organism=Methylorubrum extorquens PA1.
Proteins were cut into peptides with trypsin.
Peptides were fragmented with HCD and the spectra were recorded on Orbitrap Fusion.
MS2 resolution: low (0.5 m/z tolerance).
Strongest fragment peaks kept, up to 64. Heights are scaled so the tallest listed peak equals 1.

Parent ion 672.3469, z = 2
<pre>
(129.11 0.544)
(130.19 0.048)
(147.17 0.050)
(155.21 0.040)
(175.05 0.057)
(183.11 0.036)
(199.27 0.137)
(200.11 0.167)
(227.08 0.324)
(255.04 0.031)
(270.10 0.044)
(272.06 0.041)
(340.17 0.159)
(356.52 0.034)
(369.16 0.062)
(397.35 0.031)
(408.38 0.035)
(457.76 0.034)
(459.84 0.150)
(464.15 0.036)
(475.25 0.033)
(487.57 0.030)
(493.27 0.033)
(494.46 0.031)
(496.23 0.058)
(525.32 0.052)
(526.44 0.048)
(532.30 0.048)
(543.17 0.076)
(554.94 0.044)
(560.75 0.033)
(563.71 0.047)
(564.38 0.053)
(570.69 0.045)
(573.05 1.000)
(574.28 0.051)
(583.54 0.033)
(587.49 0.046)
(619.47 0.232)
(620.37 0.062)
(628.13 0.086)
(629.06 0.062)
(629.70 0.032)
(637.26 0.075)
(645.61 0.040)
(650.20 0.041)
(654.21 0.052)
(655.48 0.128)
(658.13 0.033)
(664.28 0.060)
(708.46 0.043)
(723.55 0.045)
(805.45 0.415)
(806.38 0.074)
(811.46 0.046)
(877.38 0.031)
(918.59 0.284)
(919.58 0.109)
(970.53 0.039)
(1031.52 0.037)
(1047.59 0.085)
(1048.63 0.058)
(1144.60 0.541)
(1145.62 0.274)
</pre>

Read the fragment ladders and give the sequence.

At charge 2+, a precursor m/z of 672.3469 gives a neutral mass of 1342.679 Da.

Here is the y series, read from the C-terminus and starting from water plus a proton (19.018):
y1 175.05: +156.03 = R
y3 369.16: +194.11 = a gap that may be G + H, or P + P (this step gives no order)
y4 532.30: +163.14 = Y
y5 619.47: +87.17 = S
y6 805.45: +185.98 = W
y7 918.59: +113.14 = L/I
y8 1047.59: +129.00 = E
y9 1144.60: +97.01 = P
From the end of the y ladder to the whole peptide (MH+): 199.09 = a gap that may be A + K/Q (this step gives no order)

Result: [gap 199.09]PELWSY[gap 194.11]R, incomplete where a mass is shown. Leu and Ile weigh the same, so both are written L.

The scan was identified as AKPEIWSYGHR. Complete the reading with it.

AK accounts for the 199.09 gap (calc. 199.132).
GH accounts for the 194.11 gap (calc. 194.080).
The peptide's calculated mass is 1342.678 Da.

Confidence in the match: almost certain
Ions assigned: 573.05 [y(9)++], 1144.60 [y(9)], 805.45 [y(6)], 918.59 [y(7)], 1145.62 [y(9) 13C], 619.47 [y(5)], 200.11 [b(2)], 459.84 [y(7)++], 919.58 [y(7) 13C], 628.13 [y(10)-H2O++], 1047.59 [y(8)], 806.38 [y(6) 13C], 369.16 [y(3)], 620.37 [y(5) 13C], 1048.63 [y(8) 13C], 175.05 [y(1)], 532.30 [y(4)], 708.46 [b(6)-NH3], 183.11 [b(2)-NH3], 408.38 [b(4)-H2O]